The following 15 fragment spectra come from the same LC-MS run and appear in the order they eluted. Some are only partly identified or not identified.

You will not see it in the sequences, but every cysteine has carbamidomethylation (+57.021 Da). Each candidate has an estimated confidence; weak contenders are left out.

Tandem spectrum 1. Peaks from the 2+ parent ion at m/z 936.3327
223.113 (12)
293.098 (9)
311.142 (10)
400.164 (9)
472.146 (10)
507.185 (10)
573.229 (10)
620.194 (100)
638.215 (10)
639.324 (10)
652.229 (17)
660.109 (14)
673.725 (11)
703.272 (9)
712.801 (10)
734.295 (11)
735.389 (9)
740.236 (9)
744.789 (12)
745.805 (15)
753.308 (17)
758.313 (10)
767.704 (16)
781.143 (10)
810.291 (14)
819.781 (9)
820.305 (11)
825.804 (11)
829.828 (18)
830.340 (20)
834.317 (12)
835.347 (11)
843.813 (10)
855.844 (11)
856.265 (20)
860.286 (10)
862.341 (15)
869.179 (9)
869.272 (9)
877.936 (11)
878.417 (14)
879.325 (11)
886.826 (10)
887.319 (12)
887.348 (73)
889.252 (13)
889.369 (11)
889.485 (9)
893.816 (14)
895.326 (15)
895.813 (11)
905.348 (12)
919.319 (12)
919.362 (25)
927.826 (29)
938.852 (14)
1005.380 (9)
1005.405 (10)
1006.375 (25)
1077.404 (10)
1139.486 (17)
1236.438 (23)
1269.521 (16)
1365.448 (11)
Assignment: SM[Oxidation]GSQEDDSGNKPSSY[Phospho]S, probability 80%
Precursor neutral mass: 1870.651 Da
Assignments:
507.185,b5
620.194,y5
753.308,b15-H2O++
810.291,y15-H2O++
862.341,y7
887.348,precursor-H3PO4++
919.362,y8
927.826,precursor-NH3++
1006.375,y9
1236.438,y11

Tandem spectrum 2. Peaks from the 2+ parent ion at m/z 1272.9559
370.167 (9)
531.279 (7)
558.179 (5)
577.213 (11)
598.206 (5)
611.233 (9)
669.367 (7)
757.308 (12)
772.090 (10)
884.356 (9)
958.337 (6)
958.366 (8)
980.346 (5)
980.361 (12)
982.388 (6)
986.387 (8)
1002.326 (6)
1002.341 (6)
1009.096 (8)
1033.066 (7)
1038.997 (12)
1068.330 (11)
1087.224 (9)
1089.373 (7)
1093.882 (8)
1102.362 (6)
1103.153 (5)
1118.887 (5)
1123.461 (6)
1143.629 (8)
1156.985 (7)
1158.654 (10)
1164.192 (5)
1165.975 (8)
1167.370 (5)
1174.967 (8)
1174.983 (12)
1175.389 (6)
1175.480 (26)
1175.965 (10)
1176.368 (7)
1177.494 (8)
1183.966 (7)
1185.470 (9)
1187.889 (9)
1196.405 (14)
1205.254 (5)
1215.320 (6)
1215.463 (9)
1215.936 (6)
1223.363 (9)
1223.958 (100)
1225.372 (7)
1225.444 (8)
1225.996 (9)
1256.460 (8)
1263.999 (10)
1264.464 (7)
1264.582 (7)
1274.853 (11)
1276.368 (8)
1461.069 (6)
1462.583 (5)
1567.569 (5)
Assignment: GPSQEEEDNHS[Phospho]DEEDRAS[Phospho]EPK, probability 85%
Chemical formula: C93H143N29O51P2; Monoisotopic mass: 2543.8963 Da; Taxon: Homo sapiens; Precursor neutral mass: 2543.897 Da; Order not fixed by the main ion series: G1-Q4, D8-N9, H10-R16, A17-K21
Assignments:
370.167,b4
611.233,y5
669.367,y6-H3PO4
757.308,b7
986.387,b9
1223.958,precursor-H3PO4++
1264.464,precursor-NH3++

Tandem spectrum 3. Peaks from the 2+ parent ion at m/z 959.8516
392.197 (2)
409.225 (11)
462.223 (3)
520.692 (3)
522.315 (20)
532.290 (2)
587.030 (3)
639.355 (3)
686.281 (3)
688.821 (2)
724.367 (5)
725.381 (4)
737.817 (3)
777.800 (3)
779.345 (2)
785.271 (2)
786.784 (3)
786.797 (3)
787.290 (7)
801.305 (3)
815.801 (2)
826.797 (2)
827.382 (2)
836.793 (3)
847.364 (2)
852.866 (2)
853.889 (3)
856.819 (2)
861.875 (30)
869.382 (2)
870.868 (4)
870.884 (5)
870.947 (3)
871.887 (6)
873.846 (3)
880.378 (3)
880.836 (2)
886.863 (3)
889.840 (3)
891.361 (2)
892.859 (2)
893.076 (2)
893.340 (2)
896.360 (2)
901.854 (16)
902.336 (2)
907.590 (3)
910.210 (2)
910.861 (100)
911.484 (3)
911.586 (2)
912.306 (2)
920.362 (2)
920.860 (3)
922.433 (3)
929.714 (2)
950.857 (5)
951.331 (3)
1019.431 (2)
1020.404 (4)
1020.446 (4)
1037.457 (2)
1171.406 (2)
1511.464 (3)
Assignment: GSSDGRGS[Phospho]DS[Phospho]ESDLPHR, probability 70%; alternatively GSSDGRGS[Phospho]DSES[Phospho]DLPHR, probability 15%
Taxon: Homo sapiens; Precursor neutral mass: 1917.689 Da
Assignments, assuming the first:
392.197,y3-NH3
409.225,y3
522.315,y4
686.281,b8-H3PO4
724.367,y6
737.817,y13-H3PO4++
777.800,y13-H2O++
786.797,y13++
801.305,b9-H3PO4
910.861,precursor-H3PO4++
922.433,y8-H3PO4
950.857,precursor-H2O++
951.331,precursor-NH3++
1020.404,y8
1037.457,y9-H3PO4

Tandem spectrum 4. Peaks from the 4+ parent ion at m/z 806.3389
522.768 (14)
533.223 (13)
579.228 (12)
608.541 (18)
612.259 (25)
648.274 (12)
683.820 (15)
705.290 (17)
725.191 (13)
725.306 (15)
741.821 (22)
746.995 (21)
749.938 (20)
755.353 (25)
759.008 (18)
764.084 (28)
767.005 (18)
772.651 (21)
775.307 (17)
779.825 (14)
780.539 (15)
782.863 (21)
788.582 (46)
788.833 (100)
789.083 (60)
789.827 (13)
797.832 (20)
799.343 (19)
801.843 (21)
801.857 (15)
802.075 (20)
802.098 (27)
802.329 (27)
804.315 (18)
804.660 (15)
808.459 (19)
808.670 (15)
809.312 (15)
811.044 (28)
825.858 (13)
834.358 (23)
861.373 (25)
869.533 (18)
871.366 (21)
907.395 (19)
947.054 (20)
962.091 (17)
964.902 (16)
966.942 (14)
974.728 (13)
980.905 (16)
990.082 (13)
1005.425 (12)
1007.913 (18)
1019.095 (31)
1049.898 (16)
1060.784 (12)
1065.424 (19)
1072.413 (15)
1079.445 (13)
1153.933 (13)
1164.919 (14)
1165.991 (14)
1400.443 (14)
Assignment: APSEEELHGDQTDFGQGSQS[Phospho]PQKQEEQR, probability 50%; alternatively APSEEELHGDQTDFGQGS[Phospho]QSPQKQEEQR, probability 10%
Precursor neutral mass: 3221.326 Da
Assignments, assuming the first:
533.223,b10++
705.290,b13++
788.582,y27++++
788.833,y27++++ isotope
789.083,y27++++ 2nd isotope
801.843,precursor-H2O++++
802.098,precursor-NH3++++
871.366,b16++
907.395,y15++
964.902,y16++
1065.424,b10
1079.445,y18++

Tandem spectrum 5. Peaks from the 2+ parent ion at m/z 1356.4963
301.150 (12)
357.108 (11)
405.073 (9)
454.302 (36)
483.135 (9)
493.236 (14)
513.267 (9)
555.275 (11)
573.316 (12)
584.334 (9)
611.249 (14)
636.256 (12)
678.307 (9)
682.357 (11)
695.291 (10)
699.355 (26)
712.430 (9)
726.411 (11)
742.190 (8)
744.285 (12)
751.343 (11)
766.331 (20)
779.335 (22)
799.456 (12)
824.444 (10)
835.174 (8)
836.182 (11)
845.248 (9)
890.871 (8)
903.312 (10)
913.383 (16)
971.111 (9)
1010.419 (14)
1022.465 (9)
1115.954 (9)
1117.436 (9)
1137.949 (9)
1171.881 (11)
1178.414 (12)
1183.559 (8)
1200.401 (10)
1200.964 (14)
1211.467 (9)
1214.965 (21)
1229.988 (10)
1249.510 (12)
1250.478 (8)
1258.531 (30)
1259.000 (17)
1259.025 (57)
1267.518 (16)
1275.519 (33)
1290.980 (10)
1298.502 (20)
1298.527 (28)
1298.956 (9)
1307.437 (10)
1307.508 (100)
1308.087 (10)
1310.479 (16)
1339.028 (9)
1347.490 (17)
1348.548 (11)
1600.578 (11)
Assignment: S[Phospho]VSKESVAS[Phospho]M[Oxidation]GADSGDDFASDGSSSR, probability 35%; alternatively S[Phospho]VSKES[Phospho]VASM[Oxidation]GADSGDDFASDGSSSR, probability 20%; alternatively SVS[Phospho]KESVAS[Phospho]M[Oxidation]GADSGDDFASDGSSSR, probability 15%; alternatively S[Phospho]VSKESVASM[Oxidation]GADS[Phospho]GDDFASDGSSSR, probability 10%
Precursor neutral mass: 2710.978 Da
Assignments, assuming the first:
493.236,y5
513.267,b5-H3PO4
611.249,b5
695.291,y7
699.355,b7-H3PO4
766.331,y8
779.335,b7-H2O
913.383,y9
1010.419,y10-H2O
1214.965,y24-NH3++
1307.508,precursor-H3PO4++
1310.479,b12
1347.490,precursor-H2O++

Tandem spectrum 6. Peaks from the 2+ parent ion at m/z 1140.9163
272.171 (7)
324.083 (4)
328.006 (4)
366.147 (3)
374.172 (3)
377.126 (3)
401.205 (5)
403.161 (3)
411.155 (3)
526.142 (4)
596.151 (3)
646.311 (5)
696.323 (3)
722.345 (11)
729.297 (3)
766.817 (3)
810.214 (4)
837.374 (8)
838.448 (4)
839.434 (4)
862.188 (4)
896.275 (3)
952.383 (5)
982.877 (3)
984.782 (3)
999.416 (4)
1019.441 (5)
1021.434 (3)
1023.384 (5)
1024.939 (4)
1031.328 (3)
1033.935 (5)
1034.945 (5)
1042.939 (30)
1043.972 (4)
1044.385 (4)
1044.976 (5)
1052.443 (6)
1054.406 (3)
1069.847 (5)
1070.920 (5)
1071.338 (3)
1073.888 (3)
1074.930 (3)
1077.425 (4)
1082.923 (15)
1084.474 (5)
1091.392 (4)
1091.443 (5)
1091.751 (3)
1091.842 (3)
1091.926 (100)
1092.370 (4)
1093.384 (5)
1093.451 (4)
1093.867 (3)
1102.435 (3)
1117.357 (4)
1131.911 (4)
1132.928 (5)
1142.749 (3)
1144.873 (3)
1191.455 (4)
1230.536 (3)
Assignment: LSSSDRYS[Phospho]DAS[Phospho]DDSFSEPR, probability 40%; alternatively LSSSDRY[Phospho]SDAS[Phospho]DDSFSEPR, probability 25%; alternatively LS[Phospho]SSDRYSDAS[Phospho]DDSFSEPR, probability 5%; alternatively LSSS[Phospho]DRYSDAS[Phospho]DDSFSEPR, probability 5%
Precursor neutral mass: 2279.818 Da
Assignments, assuming the first:
272.171,y2
377.126,int SSSD
646.311,b6
722.345,y6
837.374,y7
952.383,y8
1021.434,y9-H3PO4
1091.392,b9
1091.926,precursor-H3PO4++
1131.911,precursor-H2O++

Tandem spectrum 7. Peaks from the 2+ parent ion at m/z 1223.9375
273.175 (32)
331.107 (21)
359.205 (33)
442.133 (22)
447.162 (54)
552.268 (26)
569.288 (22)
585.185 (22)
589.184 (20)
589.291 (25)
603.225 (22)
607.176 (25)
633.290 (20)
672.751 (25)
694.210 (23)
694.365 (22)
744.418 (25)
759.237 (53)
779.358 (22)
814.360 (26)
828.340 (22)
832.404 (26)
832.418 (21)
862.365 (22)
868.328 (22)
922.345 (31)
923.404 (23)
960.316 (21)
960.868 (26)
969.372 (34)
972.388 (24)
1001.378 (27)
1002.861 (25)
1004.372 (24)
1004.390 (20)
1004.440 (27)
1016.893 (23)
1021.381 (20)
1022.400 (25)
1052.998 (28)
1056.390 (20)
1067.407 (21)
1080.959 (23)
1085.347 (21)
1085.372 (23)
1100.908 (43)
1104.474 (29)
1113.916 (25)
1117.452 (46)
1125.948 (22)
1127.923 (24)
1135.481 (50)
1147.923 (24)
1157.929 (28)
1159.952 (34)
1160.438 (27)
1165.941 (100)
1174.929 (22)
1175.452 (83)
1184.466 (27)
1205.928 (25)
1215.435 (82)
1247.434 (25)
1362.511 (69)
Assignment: DMAECST[Phospho]PLPEDCS[Phospho]PTHSPR, probability 60%; alternatively DMAECS[Phospho]TPLPEDCS[Phospho]PTHSPR, probability 30%
Taxon: Homo sapiens; Precursor neutral mass: 2445.860 Da
Assignments, assuming the first:
359.205,y3
447.162,b4
552.268,int PLPED
589.184,b5-H2O
607.176,b5
672.751,y11-H2O++
694.210,b6
694.365,y6
828.340,y14-H3PO4++
868.328,y14-H2O++
923.404,y8-H3PO4
1004.372,y8-NH3
1021.381,y8
1056.390,y17-H2O++
1085.372,b9
1100.908,y18++
1117.452,y19-H3PO4++
1157.929,y19-NH3++
1215.435,precursor-NH3++
1247.434,y10-H2O
1362.511,y11

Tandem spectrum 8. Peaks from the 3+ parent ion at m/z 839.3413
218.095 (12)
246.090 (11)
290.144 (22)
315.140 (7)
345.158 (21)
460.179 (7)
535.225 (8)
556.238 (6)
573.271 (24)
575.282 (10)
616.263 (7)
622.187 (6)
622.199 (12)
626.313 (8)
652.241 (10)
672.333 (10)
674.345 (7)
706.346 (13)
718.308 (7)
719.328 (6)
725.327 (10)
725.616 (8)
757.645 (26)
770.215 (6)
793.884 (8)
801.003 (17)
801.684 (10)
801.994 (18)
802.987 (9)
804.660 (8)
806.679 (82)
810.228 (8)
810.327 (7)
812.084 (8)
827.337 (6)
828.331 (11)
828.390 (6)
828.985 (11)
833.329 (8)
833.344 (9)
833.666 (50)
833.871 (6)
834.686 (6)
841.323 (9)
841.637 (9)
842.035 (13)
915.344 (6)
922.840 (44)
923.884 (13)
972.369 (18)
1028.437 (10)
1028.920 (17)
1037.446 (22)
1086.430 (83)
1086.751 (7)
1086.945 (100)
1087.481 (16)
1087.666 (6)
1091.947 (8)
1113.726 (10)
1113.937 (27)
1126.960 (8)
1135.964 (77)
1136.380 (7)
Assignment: NMVDLVNTHHLHS[Phospho]SSDDEDDR, probability 35%; alternatively NMVDLVNTHHLHSS[Phospho]SDDEDDR, probability 30%; alternatively NMVDLVNTHHLHSSS[Phospho]DDEDDR, probability 25%
Taxon: Homo sapiens; Precursor neutral mass: 2515.002 Da
Assignments, assuming the first:
218.095,a2
246.090,b2
290.144,y2
345.158,b3
460.179,b4
556.238,b5-NH3
573.271,b5
672.333,b6
706.346,b12++
757.645,y19+++
806.679,precursor-H3PO4+++
833.666,precursor-NH3+++
922.840,y15++
972.369,y16++
1028.920,y17++
1037.446,y18-H3PO4++
1086.430,y18++
1113.937,b19++
1126.960,y19-H2O++
1135.964,y19++

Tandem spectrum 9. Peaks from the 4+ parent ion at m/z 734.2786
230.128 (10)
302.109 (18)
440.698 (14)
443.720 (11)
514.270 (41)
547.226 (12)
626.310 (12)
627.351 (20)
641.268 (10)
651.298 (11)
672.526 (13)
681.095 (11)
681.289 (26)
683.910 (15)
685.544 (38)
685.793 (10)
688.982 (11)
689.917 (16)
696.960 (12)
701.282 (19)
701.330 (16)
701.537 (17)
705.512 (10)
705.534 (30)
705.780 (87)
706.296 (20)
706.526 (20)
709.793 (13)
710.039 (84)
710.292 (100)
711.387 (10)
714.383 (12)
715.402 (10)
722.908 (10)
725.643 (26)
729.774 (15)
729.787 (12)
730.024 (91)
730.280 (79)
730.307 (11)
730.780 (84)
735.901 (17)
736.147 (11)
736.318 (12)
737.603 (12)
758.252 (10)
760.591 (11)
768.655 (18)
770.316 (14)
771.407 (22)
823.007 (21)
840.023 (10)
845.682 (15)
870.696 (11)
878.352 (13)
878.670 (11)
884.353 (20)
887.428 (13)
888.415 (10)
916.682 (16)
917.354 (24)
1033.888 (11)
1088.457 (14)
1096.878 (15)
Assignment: WDS[Phospho]YENFNQHHEDS[Phospho]VDGSLTHTR, probability 65%; alternatively WDSY[Phospho]ENFNQHHEDS[Phospho]VDGSLTHTR, probability 10%; alternatively WDS[Phospho]Y[Phospho]ENFNQHHEDSVDGSLTHTR, probability 10%
Taxon: Homo sapiens; Precursor neutral mass: 2933.085 Da
Assignments, assuming the first:
302.109,b2
443.720,y8++
514.270,y4
627.351,y5
709.793,precursor-H3PO4++++
714.383,y6
729.787,precursor-H2O++++
730.024,precursor-NH3++++
730.280,precursor-NH3++++ isotope
771.407,y7
878.352,y21+++
916.682,y22+++

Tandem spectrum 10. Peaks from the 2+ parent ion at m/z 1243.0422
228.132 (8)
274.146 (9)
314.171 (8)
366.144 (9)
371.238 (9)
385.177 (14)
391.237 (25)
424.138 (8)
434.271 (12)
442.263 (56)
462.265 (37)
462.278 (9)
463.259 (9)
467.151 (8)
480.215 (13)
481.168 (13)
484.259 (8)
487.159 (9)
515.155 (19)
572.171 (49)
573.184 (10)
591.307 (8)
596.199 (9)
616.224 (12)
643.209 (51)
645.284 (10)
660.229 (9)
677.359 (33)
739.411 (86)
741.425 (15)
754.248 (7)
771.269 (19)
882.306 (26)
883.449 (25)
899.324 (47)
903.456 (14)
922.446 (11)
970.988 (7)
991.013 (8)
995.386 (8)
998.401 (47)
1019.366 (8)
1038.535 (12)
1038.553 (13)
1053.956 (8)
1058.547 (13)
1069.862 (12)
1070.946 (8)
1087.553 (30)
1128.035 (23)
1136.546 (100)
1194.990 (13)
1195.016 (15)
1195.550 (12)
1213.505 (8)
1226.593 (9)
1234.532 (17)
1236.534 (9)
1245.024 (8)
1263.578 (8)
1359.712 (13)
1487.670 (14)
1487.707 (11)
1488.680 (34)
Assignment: [Gln->pyro-Glu]-QENCGAQQVPAGPGTST[Phospho]PPSSPVR, probability 50%; alternatively [Gln->pyro-Glu]-QENCGAQQVPAGPGTS[Phospho]TPPSSPVR, probability 30%; alternatively [Gln->pyro-Glu]-QENCGAQQVPAGPGT[Phospho]STPPSSPVR, probability 10%
Taxon: Homo sapiens; Precursor neutral mass: 2484.070 Da
Assignments, assuming the first:
371.238,y3
467.151,int TST[Phospho]P
487.159,a4
515.155,b4
572.171,b5
643.209,b6
739.411,y7
754.248,b7-NH3
771.269,b7
882.306,b8-NH3
899.324,b8
998.401,b9
1234.532,precursor-NH3++
1487.707,y15

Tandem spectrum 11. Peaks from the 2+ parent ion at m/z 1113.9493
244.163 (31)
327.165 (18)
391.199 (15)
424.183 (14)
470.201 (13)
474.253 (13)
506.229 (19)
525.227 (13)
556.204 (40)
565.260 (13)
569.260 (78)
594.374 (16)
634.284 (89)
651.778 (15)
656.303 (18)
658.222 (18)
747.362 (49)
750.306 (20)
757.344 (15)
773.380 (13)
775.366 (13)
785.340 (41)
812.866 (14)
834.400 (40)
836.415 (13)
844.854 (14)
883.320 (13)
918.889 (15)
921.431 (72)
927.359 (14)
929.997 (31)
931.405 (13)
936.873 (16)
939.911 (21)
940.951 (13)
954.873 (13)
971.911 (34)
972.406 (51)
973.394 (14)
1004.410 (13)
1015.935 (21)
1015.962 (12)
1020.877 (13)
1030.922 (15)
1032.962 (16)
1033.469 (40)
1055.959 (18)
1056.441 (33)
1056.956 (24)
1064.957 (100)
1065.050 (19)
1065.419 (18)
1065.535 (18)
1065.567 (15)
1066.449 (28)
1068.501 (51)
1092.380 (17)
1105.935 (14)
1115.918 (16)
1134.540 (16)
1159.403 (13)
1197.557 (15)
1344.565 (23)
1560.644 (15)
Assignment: SVAS[Phospho]NQSEM[Oxidation]EFSSLQDM[Oxidation]PK, probability 65%; alternatively S[Phospho]VASNQSEM[Oxidation]EFSSLQDM[Oxidation]PK, probability 35%
Taxon: Homo sapiens; Precursor neutral mass: 2225.884 Da
Assignments, assuming the first:
244.163,y2
327.165,b4-H3PO4
391.199,y3
506.229,y4
569.260,b6-H3PO4
634.284,y5
656.303,b7-H3PO4
747.362,y6
785.340,b8-H3PO4
834.400,y7
844.854,y14++
883.320,b8
921.431,y8
971.911,y17-H3PO4++
972.406,y17-H3PO4++ isotope
1064.957,precursor-H3PO4++
1068.501,y9
1159.403,b10
1197.557,y10
1344.565,y11
1560.644,y13

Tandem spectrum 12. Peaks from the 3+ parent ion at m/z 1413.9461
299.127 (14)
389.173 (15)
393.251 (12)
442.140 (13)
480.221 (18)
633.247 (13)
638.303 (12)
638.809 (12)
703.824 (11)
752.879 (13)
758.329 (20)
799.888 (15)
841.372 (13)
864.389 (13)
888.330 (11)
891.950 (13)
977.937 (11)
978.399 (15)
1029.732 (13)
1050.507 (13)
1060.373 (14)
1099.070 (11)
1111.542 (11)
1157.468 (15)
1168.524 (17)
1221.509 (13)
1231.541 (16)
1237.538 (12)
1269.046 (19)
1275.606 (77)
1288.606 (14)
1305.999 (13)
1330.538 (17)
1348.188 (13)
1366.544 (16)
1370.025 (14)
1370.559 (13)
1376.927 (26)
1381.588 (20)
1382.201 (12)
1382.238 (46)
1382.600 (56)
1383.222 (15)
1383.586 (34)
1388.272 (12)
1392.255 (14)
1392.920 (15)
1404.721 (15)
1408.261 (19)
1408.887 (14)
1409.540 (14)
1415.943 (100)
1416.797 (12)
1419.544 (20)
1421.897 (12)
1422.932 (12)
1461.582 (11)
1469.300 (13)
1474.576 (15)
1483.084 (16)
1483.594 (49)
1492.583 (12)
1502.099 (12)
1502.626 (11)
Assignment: YGTELNQGDMKPPSYDSDEGNET[Phospho]EVQPQQNSQLM[Oxidation]WK, probability 20%; alternatively YGTELNQGDMKPPSYDS[Phospho]DEGNETEVQPQQNSQLM[Oxidation]WK, probability 15%; alternatively YGTELNQGDMKPPSY[Phospho]DSDEGNETEVQPQQNSQLM[Oxidation]WK, probability 10%; alternatively YGTELNQGDMKPPS[Phospho]YDSDEGNETEVQPQQNSQLM[Oxidation]WK, probability 10%
Precursor neutral mass: 4238.816 Da
Assignments, assuming the first:
480.221,y3
638.303,y10++
638.809,y10++ isotope
841.372,b15++
978.399,b9
1050.507,y8
1237.538,b11
1275.606,y10
1408.261,precursor-NH3+++
1474.576,b26-NH3++
1483.084,b26++
1483.594,b26++ isotope
1502.099,y25++

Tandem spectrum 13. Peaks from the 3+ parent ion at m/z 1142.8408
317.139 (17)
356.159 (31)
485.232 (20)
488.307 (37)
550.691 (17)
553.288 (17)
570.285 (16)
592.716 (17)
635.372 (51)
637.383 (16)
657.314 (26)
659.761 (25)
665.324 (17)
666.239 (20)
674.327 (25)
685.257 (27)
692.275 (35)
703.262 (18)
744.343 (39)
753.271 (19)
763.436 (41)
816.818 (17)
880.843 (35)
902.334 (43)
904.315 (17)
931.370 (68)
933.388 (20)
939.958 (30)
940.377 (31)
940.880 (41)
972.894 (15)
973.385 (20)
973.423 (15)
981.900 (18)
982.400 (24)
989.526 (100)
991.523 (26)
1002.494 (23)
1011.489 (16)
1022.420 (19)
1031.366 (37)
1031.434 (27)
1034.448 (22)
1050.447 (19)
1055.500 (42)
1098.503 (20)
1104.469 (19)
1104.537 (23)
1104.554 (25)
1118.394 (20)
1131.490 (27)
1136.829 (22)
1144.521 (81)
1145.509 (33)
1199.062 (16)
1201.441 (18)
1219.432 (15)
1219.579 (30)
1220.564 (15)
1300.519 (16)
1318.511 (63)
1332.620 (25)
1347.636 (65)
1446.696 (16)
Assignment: RCS[Phospho]VTSMESTVSSGTQTTVQDDPEQFEVIK, probability 90%; alternatively RCSVTS[Phospho]MESTVSSGTQTTVQDDPEQFEVIK, probability 5%
Chemical formula: C137H225N38O58PS2; Monoisotopic mass: 3425.5004 Da; Taxon: Homo sapiens; Precursor neutral mass: 3425.501 Da; Order not fixed by the main ion series: R1-C2, S3-M7, S13-T17, P23-E24, E27-K30
Assignments, assuming the first:
317.139,b2
485.232,b4-H3PO4
488.307,y4
550.691,b9-H2O++
635.372,y5
659.761,b11++
665.324,y11-H2O++
666.239,b5-H2O
674.327,y11++
753.271,b6-H2O
763.436,y6
816.818,b15-H2O++
880.843,b16-H2O++
902.334,b7
931.370,b17-H2O++
933.388,b8-H3PO4
940.377,b17++
940.880,b17++ isotope
981.900,b18-H2O++
982.400,b18-NH3++
989.526,y8
1002.494,y18-H2O++
1011.489,y18++
1031.366,b8
1031.434,b19-H2O++
1104.469,b20++
1104.537,y20++
1104.554,y9
1118.394,b9
1136.829,precursor-H2O+++
1201.441,b10-H2O
1219.432,b10
1219.579,y10
1300.519,b11-H2O
1318.511,b11
1347.636,y11
1446.696,y12

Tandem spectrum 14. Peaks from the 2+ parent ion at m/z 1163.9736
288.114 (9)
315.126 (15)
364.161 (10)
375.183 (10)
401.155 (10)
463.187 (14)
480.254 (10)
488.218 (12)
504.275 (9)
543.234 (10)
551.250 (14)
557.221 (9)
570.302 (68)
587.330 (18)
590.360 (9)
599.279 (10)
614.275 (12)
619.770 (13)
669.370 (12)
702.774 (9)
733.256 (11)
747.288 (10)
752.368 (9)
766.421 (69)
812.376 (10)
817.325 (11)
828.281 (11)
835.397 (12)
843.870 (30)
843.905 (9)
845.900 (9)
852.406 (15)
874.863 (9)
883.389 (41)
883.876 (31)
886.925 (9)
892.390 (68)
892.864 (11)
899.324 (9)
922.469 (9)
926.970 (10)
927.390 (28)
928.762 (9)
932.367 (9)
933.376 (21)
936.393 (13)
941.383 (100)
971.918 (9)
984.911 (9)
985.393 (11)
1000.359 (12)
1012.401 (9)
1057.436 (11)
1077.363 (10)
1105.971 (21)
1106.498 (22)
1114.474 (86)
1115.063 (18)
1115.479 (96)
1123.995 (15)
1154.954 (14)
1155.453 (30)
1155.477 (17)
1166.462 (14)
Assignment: GTEASPPQNNS[Phospho]GSSS[Phospho]PVFTFR, probability 45%; alternatively GTEASPPQNNSGS[Phospho]SS[Phospho]PVFTFR, probability 25%; alternatively GTEASPPQNNS[Phospho]GSS[Phospho]SPVFTFR, probability 10%
Precursor neutral mass: 2325.933 Da
Assignments, assuming the first:
288.114,b3
543.234,b6
570.302,y4
669.370,y5
766.421,y6
843.870,y15-H3PO4++
892.390,y16-H3PO4++
892.864,y15++
922.469,y8-H3PO4
932.367,y16-H2O++
941.383,y16++
984.911,y17++
1154.954,precursor-H2O++
1155.453,precursor-NH3++

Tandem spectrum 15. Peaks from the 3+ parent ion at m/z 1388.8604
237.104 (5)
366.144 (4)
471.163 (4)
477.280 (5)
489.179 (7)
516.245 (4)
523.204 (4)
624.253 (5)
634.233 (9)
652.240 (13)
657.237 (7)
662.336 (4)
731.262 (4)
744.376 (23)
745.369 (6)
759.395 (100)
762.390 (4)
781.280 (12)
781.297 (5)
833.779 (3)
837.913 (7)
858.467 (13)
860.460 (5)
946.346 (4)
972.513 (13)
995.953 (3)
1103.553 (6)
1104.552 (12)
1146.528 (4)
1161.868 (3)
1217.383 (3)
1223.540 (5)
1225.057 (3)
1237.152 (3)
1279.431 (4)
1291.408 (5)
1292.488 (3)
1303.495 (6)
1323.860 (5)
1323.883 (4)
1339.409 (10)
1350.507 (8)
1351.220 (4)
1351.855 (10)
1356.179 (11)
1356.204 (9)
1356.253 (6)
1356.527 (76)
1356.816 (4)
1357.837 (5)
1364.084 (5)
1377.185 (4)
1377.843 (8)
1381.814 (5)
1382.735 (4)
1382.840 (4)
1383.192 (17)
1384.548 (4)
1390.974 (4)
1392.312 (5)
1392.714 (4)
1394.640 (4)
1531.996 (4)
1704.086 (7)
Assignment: EETEYEYS[Phospho]GSEEEDDS[Phospho]HGEEGEPSSIMNVPGESTLR, probability 25%; alternatively EETEYEYSGS[Phospho]EEEDDS[Phospho]HGEEGEPSSIMNVPGESTLR, probability 20%; alternatively EETEYEYS[Phospho]GS[Phospho]EEEDDSHGEEGEPSSIMNVPGESTLR, probability 20%; alternatively EETEYEY[Phospho]SGSEEEDDS[Phospho]HGEEGEPSSIMNVPGESTLR, probability 10%
Precursor neutral mass: 4163.559 Da
Assignments, assuming the first:
471.163,b4-H2O
489.179,b4
516.245,int PSSIM
523.204,int ETEY
624.253,a5
634.233,b5-H2O
652.240,b5
662.336,y6
744.376,y14++
759.395,y7
781.297,b6
858.467,y8
972.513,y9
1103.553,y10
1339.409,b22++
1356.204,precursor-H3PO4+++
1382.840,precursor-H2O+++
1383.192,precursor-NH3+++

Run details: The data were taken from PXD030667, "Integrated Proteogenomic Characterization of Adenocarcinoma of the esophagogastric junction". Biological source: Homo sapiens. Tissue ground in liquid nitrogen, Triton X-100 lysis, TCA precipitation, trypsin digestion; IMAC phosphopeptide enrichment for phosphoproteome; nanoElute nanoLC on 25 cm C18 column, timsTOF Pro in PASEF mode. For digestion, trypsin was used.